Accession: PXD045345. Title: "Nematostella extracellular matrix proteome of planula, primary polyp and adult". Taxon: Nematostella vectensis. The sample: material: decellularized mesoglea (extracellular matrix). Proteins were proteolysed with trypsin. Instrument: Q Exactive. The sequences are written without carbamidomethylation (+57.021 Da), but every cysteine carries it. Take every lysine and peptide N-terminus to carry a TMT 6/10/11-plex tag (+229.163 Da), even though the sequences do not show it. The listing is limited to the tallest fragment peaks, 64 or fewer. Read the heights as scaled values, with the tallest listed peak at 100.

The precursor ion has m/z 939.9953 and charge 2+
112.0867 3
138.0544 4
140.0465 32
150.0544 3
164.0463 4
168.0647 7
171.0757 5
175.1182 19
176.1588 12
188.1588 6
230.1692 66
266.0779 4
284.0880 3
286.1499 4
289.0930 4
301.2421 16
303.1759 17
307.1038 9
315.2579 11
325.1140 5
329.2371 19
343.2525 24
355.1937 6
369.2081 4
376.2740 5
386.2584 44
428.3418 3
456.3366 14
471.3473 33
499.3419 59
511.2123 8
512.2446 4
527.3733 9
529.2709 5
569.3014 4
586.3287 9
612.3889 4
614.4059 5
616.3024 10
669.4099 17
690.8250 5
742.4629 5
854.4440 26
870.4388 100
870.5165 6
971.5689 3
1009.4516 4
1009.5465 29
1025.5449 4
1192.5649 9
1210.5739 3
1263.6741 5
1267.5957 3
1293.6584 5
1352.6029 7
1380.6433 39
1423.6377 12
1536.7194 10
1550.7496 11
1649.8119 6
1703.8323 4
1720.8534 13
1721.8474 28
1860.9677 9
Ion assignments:
- 112.0867: immonium R-NH3
- 175.1182: y1
- 230.1692: cleaved tag
- 286.1499: y2-NH3
- 303.1759: y2
- 315.2579: a1
- 343.2525: b1
- 428.3418: a2
- 456.3366: b2
- 512.2446: y4-NH3
- 527.3733: b3
- 529.2709: y4
- 614.4059: b4
- 616.3024: y5
- 742.4629: b5
- 870.5165: b6
- 971.5689: b7
- 1009.4516: y8
- 1263.6741: b9
- 1352.6029: y11
- 1423.6377: y12
- 1536.7194: y13
Suggested sequence: LIASQQTYESPEQR (prob. 0.99)
Elemental formula: C78[13C]4H132N21[15N]O28
Calculated mass: 1877.9686 Da
Precursor error: +4.0 ppm
Intensity explained: 28%
Bond coverage: 11 of 13
From protein: Calx-beta domain-containing protein (NEMVEDRAFT_v1g107201, A7S789)
Position in protein: 971-984
Neutral mass: 1877.976 Da
Order not shown by the fragments: Y8-E9, P11-E12